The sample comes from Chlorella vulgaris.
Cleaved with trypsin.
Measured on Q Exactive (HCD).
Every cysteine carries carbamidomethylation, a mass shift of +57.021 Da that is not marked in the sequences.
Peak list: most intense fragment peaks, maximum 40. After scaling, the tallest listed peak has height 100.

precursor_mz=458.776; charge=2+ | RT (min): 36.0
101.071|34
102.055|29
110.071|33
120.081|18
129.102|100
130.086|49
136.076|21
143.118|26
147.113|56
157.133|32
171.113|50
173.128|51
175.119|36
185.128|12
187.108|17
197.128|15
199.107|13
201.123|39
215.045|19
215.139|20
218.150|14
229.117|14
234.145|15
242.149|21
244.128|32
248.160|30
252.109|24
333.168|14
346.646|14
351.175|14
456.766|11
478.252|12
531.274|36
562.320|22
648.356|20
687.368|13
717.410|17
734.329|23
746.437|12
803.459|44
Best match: IGALTGSVAK, 0.99
Modifications: none | Share of listed intensity explained: 43% | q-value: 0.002 | From protein: Ribosomal eL28/Mak16 domain-containing protein (D9Q98_008217, A0A9D4TG96) | Residues: 119-128 | Organism: Chlorella vulgaris | Order not shown by the fragments: T5-V8
Annotation:
129.102,y1-H2O
147.113,y1
171.113,b2
130.086,y1-NH3
803.459,y9
201.123,y2-NH3
244.128,internal GSV
143.118,a2
562.320,y6
242.149,b3
218.150,y2
746.437,y8